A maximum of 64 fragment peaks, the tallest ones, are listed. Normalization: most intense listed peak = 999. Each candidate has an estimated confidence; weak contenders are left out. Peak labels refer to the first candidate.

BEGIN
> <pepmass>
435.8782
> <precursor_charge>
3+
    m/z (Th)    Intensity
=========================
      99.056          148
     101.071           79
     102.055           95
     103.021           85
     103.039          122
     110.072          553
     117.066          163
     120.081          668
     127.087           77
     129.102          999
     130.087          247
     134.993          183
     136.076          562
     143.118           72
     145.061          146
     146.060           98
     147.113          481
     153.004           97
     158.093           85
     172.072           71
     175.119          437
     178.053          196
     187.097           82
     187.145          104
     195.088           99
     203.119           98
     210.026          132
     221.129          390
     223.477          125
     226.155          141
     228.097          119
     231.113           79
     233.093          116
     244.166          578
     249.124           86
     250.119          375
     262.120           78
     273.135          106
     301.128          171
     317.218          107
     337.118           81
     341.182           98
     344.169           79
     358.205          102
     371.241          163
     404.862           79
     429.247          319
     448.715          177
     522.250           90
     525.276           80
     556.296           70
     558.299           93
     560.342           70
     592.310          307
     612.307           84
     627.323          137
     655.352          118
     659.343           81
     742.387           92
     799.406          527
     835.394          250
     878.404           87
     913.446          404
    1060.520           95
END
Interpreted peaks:
110.072: H immonium
117.066: a2
120.081: F immonium
129.102: y1-H2O
130.087: y1-NH3
145.061: b2
147.113: y1
228.097: b3-H2O
317.218: y3
448.715: y9-NH3 2+
522.250: y10-NH3 2+
655.352: y6
742.387: y7
799.406: y8
913.446: y9
1060.520: y10
Peptide: GSTFNGSSNHGIK
Probability correct: 0.99
Elemental formula: C54H84N18O20
Precursor error: +1.4 ppm
Explained intensity: 40%
Cleavages seen: 8 of 12
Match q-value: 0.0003
Protein match: tRNA (guanine(10)-N(2))-methyltransferase (TRM11, Q12463)
Residues: 406-418
Protein's organism: Saccharomyces cerevisiae
Measured neutral mass: 1304.613 Da
Residues the ladder does not order: G1-S2, S8-H10, G11-I12

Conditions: Species listed for the study: Chlamydomonas reinhardtii and Saccharomyces cerevisiae. Sample details: material: cell lysate; medium: full medium with 2% glucose; extract: GFP-Trap co-immunoprecipitation, on-bead tryptic digest. Cleavage enzyme: trypsin. MS/MS acquired on Q Exactive HF. Note that fragments of known charge are reported as if singly charged.